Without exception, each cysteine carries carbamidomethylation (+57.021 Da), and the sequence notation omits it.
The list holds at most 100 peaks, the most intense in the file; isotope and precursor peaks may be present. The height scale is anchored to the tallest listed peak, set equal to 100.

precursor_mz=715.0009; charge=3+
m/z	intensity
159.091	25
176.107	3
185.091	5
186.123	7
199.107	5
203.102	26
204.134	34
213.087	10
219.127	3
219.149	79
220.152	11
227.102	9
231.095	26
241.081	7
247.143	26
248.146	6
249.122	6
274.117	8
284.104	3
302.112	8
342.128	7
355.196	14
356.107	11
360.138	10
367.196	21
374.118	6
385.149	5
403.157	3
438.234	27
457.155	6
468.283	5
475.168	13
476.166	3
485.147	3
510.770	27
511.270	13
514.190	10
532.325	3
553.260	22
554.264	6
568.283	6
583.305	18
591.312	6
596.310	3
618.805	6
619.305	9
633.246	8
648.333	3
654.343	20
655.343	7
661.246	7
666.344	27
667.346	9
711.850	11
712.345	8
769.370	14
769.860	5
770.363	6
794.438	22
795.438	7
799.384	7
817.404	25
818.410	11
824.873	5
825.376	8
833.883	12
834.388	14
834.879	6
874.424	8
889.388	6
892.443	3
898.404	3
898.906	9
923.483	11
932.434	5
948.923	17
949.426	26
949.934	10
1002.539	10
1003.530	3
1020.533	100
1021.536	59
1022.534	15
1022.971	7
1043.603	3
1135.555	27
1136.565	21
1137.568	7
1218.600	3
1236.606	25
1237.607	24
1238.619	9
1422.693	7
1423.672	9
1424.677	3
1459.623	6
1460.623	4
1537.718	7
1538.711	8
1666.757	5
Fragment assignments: imm. W at 159.091, internal-DP-CO at 185.091, y2-H2O at 186.123, internal-PE-CO at 199.107, internal-TE-CO at 203.102, y2 at 204.134, internal-DP at 213.087, a2 at 219.149, a2 iso1 at 220.152, internal-PE at 227.102, internal-TE at 231.095, b2 at 247.143, b2 iso1 at 248.146, internal-FT at 249.122, internal-DW-CO at 274.117, internal-DW at 302.112, internal-DPE at 342.128, internal-PEK at 355.196, internal-EED-H2O at 356.107, internal-TEE at 360.138, y3 at 367.196, internal-EED at 374.118, internal-DWT-H2O at 385.149, internal-DWT at 403.157, y4 at 438.234, internal-PEKL at 468.283, internal-TEED at 475.168, y9^2 at 510.770, y9^2 iso1 at 511.270, y5 at 553.260, y5 iso1 at 554.264, y10^2 at 568.283, internal-PEKLD at 583.305, y11^2 at 618.805, y6-H2O at 648.333, internal-PEKLDA at 654.343, internal-PEKLDA iso1 at 655.343, y6 at 666.344, y6 iso1 at 667.346, y12^2 at 711.850, y12^2 iso1 at 712.345, y7 at 794.438, y7 iso1 at 795.438, y14-H2O^2 at 824.873, y14-NH3^2 at 825.376, y14^2 at 833.883, y14^2 iso1 at 834.388, y15^2 at 898.404, y8 at 923.483, y16^2 at 948.923, y16^2 iso1 at 949.426, y16^2 iso2 at 949.934, y9 at 1020.533, y9 iso1 at 1021.536, y9 iso2 at 1022.534, y10 at 1135.555, y10 iso1 at 1136.565, y10 iso2 at 1137.568, y11-H2O at 1218.600, y11 at 1236.606, y11 iso1 at 1237.607, y11 iso2 at 1238.619, y12 at 1422.693, b12-H2O at 1459.623, b12-H2O iso1 at 1460.623, y13 at 1537.718, y13 iso1 at 1538.711, y14 at 1666.757
Top hit: VFTEEDWTDPEKLDAYGK
Estimated confidence: confident, 99%
Alternative assignments: none
Modified residues: none; Elemental formula: C97H139N21O34; Monoisotopic mass: 2141.9793 Da; Error: +0.7 ppm; Bonds covered: 15 of 17; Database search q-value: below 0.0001

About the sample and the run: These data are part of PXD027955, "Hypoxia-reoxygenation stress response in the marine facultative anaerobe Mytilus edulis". Sampled organism(s): Mytilus edulis. Sample conditions: material: digestive gland mitochondria; extract: phosphoprotein enrichment; treatment: hypoxia-reoxygenation (10 min anoxia, 15 min reoxygenation). The proteins were cleaved with trypsin. The measurements were made on Q Exactive.